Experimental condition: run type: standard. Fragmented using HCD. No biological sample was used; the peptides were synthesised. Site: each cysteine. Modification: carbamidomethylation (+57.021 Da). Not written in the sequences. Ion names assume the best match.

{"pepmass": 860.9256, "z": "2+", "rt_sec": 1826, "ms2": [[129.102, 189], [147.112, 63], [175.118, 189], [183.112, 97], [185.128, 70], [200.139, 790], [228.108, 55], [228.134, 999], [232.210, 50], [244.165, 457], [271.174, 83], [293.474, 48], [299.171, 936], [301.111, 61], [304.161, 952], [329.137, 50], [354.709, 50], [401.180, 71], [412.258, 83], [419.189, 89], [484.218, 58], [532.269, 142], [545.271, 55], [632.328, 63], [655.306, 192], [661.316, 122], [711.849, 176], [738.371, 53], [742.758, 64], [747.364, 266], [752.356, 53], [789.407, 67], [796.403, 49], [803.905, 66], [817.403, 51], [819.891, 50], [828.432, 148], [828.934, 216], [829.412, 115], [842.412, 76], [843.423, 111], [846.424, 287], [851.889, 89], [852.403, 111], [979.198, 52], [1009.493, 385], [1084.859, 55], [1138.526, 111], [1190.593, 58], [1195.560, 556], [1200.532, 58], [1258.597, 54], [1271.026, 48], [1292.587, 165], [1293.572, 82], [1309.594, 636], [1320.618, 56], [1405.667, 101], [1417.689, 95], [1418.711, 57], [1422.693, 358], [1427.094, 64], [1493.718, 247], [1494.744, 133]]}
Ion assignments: {"175.118": "y1+ +R", "304.161": "y2+ +E", "419.189": "y3+ +D", "532.269": "y4+ +L", "661.316": "y5+ +E", "789.407": "y6+ +K", "846.424": "y7+ +G", "1009.493": "y8+ +Y", "1138.526": "y9+ +E", "1195.560": "y10+ +G", "1309.594": "y11+ +N", "655.306": "y11++", "1422.693": "y12+ +L", "711.849": "y12++", "1493.718": "y13+ +A", "747.364": "y13++", "803.905": "y14++ +I", "228.134": "b2+ +NI", "299.171": "b3+ +A", "412.258": "b4+ +L", "1417.689": "b13+", "401.180": "y3-H2O+", "828.432": "y7-H2O+", "829.412": "y7-NH3+", "1292.587": "y11-NH3+", "1405.667": "y12-NH3+", "738.371": "y13-H2O++", "200.139": "a2+", "271.174": "a3+", "852.403": "p-NH3++", "185.128": "internal IA", "301.111": "internal NGE"}
Peptide matches:
1) NIALNGEYGKELDER (99%)
Modifications: none
Cleavages seen: 14 of 14